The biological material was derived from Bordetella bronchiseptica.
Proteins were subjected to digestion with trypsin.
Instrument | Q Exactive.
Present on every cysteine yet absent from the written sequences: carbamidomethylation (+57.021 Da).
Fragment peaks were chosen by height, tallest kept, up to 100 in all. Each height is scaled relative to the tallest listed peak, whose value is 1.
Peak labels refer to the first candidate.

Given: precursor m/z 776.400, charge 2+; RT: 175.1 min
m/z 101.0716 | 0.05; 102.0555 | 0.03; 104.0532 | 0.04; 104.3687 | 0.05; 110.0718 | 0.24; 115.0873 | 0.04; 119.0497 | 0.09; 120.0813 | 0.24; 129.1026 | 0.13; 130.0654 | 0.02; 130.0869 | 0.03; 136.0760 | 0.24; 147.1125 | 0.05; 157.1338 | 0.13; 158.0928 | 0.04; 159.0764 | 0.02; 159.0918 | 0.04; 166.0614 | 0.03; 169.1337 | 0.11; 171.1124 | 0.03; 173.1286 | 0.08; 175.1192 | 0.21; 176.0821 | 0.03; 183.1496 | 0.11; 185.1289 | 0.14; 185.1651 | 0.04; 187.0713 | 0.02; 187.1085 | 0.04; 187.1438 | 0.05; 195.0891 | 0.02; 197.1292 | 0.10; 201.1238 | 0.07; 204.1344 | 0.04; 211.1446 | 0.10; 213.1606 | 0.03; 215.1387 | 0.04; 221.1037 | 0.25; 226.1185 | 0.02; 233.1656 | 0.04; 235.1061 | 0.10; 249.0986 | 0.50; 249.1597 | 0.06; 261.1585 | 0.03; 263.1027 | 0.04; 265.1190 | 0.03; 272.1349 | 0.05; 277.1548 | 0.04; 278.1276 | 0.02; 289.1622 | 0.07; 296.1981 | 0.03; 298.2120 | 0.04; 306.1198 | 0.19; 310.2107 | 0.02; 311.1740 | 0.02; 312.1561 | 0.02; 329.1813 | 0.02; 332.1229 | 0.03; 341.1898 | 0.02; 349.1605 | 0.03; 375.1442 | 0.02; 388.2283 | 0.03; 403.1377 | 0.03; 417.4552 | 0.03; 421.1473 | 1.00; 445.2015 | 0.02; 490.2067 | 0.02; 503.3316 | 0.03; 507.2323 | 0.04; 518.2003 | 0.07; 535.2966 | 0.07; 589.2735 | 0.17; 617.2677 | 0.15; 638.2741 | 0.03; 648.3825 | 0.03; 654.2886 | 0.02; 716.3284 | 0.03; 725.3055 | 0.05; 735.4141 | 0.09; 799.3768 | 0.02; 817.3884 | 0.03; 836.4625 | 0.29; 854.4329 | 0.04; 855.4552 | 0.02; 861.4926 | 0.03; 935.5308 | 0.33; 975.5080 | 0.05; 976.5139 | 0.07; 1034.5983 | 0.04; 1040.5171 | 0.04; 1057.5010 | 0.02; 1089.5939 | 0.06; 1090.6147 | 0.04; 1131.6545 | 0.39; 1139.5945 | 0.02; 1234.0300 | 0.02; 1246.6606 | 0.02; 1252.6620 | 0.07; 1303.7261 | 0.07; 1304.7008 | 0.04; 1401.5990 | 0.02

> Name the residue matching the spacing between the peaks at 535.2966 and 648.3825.
Difference 113.0859, in line with leucine or isoleucine (L/I) (residue mass 113.0841).

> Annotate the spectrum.
101.0716 [immonium Q] | 110.0718 [immonium H] | 120.0813 [immonium F] | 158.0928 [y1-NH3] | 169.1337 [internal PV-CO] | 173.1286 [internal VT-CO] | 175.1192 [y1] | 195.0891 [internal HG] | 197.1292 [internal PV] | 201.1238 [internal VT] | 221.1037 [a2] | 233.1656 [internal IF-CO] | 249.0986 [b2] | 261.1585 [internal IF] | 272.1349 [y2-NH3] | 278.1276 [a3] | 289.1622 [y2] | 296.1981 [internal PVV] | 306.1198 [b3] | 312.1561 [internal DPV] | 388.2283 [y3] | 403.1377 [b4-H2O] | 421.1473 [b4] | 490.2067 [a5] | 518.2003 [b5] | 535.2966 [y4] | 589.2735 [a6] | 617.2677 [b6] | 648.3825 [y5] | 735.4141 [y6] | 799.3768 [b8-H2O] | 817.3884 [b8] | 836.4625 [y7] | 935.5308 [y8] | 1034.5983 [y9] | 1131.6545 [y10]

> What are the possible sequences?
[-17.0265]-QHGDPVVTSIFVNR
Reliability: 0.99

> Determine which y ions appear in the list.
y1, y2, y3, y4, y5, y6, y7, y8, y9 and y10.

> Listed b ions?
b2, b3, b4, b5, b6 and b8.

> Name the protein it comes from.
Pantothenate synthetase (panC, Q7WF42), residues 42 to 55.

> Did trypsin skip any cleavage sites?
Zero missed sites.